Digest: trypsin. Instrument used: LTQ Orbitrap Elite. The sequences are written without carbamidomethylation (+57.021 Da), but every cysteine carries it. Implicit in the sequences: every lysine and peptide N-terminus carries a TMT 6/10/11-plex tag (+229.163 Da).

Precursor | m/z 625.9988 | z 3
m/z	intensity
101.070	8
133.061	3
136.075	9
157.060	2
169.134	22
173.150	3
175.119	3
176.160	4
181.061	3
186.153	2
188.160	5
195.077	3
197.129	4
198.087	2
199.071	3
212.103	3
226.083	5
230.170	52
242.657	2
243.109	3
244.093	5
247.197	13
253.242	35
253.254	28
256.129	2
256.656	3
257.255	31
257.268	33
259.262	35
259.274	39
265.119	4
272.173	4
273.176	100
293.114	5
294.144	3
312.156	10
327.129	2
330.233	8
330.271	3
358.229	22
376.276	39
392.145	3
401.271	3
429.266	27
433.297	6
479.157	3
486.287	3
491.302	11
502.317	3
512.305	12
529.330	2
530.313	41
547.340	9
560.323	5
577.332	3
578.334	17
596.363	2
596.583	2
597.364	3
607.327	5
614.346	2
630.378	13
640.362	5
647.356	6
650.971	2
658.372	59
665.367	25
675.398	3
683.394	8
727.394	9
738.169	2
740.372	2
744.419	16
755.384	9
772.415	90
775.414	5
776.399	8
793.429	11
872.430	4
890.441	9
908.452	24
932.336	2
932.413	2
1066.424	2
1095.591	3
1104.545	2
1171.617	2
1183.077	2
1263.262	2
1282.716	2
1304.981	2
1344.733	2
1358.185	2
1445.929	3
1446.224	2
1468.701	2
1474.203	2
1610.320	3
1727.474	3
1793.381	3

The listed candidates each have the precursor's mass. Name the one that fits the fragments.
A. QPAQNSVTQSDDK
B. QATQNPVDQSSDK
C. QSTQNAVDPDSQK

Candidate B.

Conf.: 99%
Fragment ions:
- 772.415: b5+
- 658.372: b4+
- 230.170: whole tag
- 530.313: b3+
- 376.276: y1+
- 429.266: b2+
- 665.367: y4+
- 908.452: y6+
- 169.134: internal-PV-CO
- 358.229: b1+
- 578.334: y3+
- 744.419: a5+
- 630.378: a4+
- 512.305: b3-H2O+
- 793.429: y5+
- 491.302: y2+
- 312.156: internal-PVD
- 890.441: y6-H2O+
- 755.384: b5-NH3+
- 330.233: a1+
- 101.070: imm. Q
- 776.399: y5-NH3+
- 647.356: y4-H2O+
- 640.362: b4-H2O+
- 560.323: y3-H2O+
- 244.093: internal-DQ
- 775.414: y5-H2O+
- 197.129: internal-PV
- 243.109: internal-QN
- 502.317: a3+
- 401.271: a2+
- 212.103: internal-NP